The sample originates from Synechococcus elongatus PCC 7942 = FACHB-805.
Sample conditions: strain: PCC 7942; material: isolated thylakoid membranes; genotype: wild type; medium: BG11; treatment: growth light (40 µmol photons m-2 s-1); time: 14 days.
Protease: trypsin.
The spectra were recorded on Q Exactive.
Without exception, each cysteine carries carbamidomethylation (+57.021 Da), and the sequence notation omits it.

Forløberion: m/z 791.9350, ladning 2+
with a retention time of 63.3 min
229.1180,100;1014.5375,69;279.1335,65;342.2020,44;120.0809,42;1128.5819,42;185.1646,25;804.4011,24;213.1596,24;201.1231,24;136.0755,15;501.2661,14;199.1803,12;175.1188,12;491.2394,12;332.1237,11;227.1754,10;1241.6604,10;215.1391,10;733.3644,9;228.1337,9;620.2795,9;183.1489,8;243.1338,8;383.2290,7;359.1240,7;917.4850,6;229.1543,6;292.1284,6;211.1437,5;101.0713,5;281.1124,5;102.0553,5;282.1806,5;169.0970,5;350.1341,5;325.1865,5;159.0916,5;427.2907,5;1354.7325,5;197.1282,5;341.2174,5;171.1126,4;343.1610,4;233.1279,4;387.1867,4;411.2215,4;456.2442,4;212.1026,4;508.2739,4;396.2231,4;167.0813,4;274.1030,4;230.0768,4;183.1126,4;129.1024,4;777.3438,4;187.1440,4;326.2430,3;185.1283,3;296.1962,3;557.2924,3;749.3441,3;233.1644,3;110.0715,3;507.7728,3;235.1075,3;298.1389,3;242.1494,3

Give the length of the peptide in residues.
Number of residues: 14.

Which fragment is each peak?
y1+ +R at 175.1188, y4+ +QGM at 491.2394, y5+ +E at 620.2795, y6+ +I at 733.3644, y7+ +A at 804.4011, y8+ +I at 917.4850, y9+ +P at 1014.5375, y9++ at 507.7728, y10+ +N at 1128.5819, y11+ +I at 1241.6604, b2+ +VE at 229.1180, b3+ +L at 342.2020, a2+ at 201.1231, internal PI-CO at 183.1489, internal IA at 185.1283, internal LI-CO at 199.1803, internal PI at 211.1437, internal NP at 212.1026, internal EL-CO at 215.1391, internal LI at 227.1754, internal IN at 228.1337, internal EL at 243.1338, internal PIA at 282.1806, internal INP at 325.1865, internal LIN at 341.2174, internal NPIA at 396.2231, immonium Q at 101.0713, immonium E at 102.0553, y9++ isotope at 508.2739

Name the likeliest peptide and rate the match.
VELINPIAIEQGMR
Est. probability: 99%

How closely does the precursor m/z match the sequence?
Taking 791.9347 as the calculated m/z, the error equals +0.4 ppm.

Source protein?
Elongation factor Tu (tuf, P33171), residues 376 to 389.